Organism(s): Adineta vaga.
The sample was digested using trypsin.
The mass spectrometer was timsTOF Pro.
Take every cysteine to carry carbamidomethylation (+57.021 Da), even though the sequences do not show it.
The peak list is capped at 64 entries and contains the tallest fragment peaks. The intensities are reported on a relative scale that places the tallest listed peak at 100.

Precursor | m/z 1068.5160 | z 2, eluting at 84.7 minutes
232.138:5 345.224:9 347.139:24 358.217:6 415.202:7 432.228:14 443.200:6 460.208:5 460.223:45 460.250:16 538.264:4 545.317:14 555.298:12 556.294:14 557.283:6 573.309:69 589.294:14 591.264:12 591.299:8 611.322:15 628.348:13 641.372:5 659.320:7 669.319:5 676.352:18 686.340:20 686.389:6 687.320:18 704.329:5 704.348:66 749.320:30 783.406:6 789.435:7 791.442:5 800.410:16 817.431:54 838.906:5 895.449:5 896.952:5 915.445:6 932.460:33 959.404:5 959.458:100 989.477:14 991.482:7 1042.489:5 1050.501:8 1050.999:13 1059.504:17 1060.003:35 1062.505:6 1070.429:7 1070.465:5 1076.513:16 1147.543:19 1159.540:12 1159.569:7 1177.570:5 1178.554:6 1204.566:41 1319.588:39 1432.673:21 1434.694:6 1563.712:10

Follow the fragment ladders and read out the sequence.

In neutral form, the 2+ precursor at m/z 1068.5160 has a mass of 2135.017 Da.

From a start of water plus a proton (19.018), the y ions read from the C-terminal end:
y2 232.138: +213.120 = maybe G + R, or N + V; order not shown
y3 345.224: +113.086 = L/I
y4 460.250: +115.026 = D
y5 589.294: +129.044 = E
y6 749.320: +160.026 = C(+57.02)
y8 959.458: +210.138 = maybe L/I + P; order not shown
y10 1147.543: +188.085 = maybe S + T; order not shown
y11 1204.566: +57.023 = G
y12 1319.588: +115.022 = D
y13 1432.673: +113.085 = L/I
y14 1563.712: +131.039 = M
Mass difference, last y ion to MH+: 572.31 = an unread stretch

The b series is read from the N-terminus and starts from a proton (1.007):
b 347.139: +346.132 = an unread stretch
b 460.223: +113.084 = L/I
b 573.309: +113.086 = L/I
b 704.348: +131.039 = M
b 817.431: +113.083 = L/I
b 932.460: +115.029 = D
b 989.477: +57.017 = G
b 1076.513: +87.036 = S
b 1177.570: +101.057 = T

Combined: <gap 346.132>LLMLDGST<gap 210.138>CEDL<gap 213.120>. These steps give only the mass of each gap. Any L could be I.

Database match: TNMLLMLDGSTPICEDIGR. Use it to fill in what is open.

346.132 Da is TNM, whose residues add up to 346.131.
210.138 Da is PI, whose residues add up to 210.137.
213.120 Da is GR, whose residues add up to 213.123.
The peptide's calculated mass is 2135.006 Da.

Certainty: 0.99
Peak assignments:
232.138: y2
345.224: y3
460.250: y4
589.294: y5
749.320: y6
959.458: y8
1147.543: y10
1204.566: y11
1319.588: y12
1432.673: y13
1563.712: y14
838.906: y15++
895.449: y16++
347.139: b3
460.223: b4
573.309: b5
704.348: b6
817.431: b7
932.460: b8
989.477: b9
1076.513: b10
1177.570: b11
1042.489: y9-H2O
443.200: b4-NH3
555.298: b5-H2O
686.340: b6-H2O
687.320: b6-NH3
800.410: b7-NH3
1159.540: b11-H2O
432.228: a4
676.352: a6
789.435: a7
1059.504: parent-H2O++
1060.003: parent-NH3++
358.217: internal-MLL